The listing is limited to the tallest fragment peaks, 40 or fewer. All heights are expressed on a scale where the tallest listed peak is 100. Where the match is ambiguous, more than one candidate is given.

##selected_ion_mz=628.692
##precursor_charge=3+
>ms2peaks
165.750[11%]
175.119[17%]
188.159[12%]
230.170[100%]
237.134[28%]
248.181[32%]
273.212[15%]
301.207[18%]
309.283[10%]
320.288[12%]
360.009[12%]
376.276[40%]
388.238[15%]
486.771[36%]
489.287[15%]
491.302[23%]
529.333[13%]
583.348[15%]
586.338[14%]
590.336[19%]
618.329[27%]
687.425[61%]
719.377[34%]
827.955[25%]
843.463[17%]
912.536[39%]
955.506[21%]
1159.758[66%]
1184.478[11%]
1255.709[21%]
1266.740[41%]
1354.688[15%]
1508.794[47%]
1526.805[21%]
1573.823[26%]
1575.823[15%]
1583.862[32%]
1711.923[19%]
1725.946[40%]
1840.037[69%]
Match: (+229.16)-ASTETPRPQPVDK(+229.16)
Confidence: confident
Modified residues: a TMT 6/10/11-plex tag on the N-terminus and a TMT 6/10/11-plex tag on K13; Calculated monoisotopic mass: 1883.0518 Da; Intensity explained: 54%; Cleavages seen: 9 of 12; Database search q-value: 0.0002; Neutral mass: 1883.054 Da; Order not shown by the fragments: P6-R7, P8-Q9, P10-V11
Matched peaks: {"whole tag": 230.170, "a(1)": 273.212, "b(1)": 301.207, "y(1)": 376.276, "b(2)": 388.238, "b(7)++": 486.771, "b(3)": 489.287, "y(2)": 491.302, "y(8)++": 583.348, "a(4)": 590.336, "b(4)": 618.329, "y(4)": 687.425, "b(5)": 719.377, "y(6)": 912.536, "b(7)-NH3": 955.506, "y(9)": 1266.740, "b(12)": 1508.794, "y(12)": 1583.862}

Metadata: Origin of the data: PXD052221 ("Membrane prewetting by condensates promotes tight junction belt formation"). Source organism: Canis lupus familiaris. Conditions of this sample: strain: MDCK-II. The digestion used trypsin. Which instrument? Orbitrap Fusion Lumos.